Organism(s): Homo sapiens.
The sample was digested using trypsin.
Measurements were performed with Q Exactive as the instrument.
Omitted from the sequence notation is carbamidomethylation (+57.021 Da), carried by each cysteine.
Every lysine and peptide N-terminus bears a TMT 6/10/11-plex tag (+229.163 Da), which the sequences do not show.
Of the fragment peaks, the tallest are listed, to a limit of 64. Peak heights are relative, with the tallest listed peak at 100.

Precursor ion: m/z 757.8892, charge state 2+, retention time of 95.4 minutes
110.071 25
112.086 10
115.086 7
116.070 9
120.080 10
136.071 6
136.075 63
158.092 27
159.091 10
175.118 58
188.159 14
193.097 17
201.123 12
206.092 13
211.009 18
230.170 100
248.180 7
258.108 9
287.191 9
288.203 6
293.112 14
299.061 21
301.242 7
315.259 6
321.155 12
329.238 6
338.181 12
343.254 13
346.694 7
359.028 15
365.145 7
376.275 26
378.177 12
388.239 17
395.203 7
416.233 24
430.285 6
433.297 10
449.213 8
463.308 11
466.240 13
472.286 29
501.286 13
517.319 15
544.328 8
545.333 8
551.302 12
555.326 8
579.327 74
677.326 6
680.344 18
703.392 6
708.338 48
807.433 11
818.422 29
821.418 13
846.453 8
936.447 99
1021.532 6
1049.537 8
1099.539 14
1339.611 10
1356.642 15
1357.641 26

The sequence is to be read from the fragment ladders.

Neutral precursor mass: 1513.764 Da, from m/z 757.8892 at charge 2+.

Starting from water plus a proton (19.018), the y series reads from the C-terminus:
y1 175.118: +156.100 = R
y2 338.181: +163.063 = Y
y3 395.203: +57.022 = G
y4 466.240: +71.037 = A
y5 579.327: +113.087 = L/I
y7 807.433: +228.106 = a gap, perhaps D + L/I, or E + V, or M + P
y9 1099.539: +292.106 = a gap, perhaps E + Y
Mass difference, last y ion to MH+: 415.23 = a gap, perhaps W, or A + D, or E + G, after taking off the terminal +229.16

In the b series, reading runs from the N-terminus and begins at a proton (1.007):
b1 287.191: +286.184 = G with the terminal +229.16
b2 416.233: +129.042 = E
b4 708.338: +292.105 = a gap, perhaps E + Y
b5 821.418: +113.080 = L/I
b6 936.447: +115.029 = D
b7 1049.537: +113.090 = L/I

Result: GE(292.105 Da)LDLAGYR, incomplete where a mass is shown. L = Leu or Ile.

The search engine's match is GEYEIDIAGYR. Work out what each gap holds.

292.105: YE, 292.106 by calculation
Calculated mass 1513.762 Da; observed 1513.764 Da.

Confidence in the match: 0.99
Assignments: 175.12 = y1, 338.18 = y2, 395.20 = y3, 466.24 = y4, 579.33 = y5, 807.43 = y7, 1099.54 = y9, 287.19 = b1, 416.23 = b2, 708.34 = b4, 821.42 = b5, 936.45 = b6, 1049.54 = b7, 158.09 = y1-NH3, 321.16 = y2-NH3, 378.18 = y3-NH3, 449.21 = y4-NH3, 677.33 = y6-NH3, 388.24 = a2, 551.30 = a3, 680.34 = a4, 1021.53 = a7, 293.11 = internal-EY, 112.09 = imm(R-NH3), 136.08 = imm(Y), 230.17 = whole tag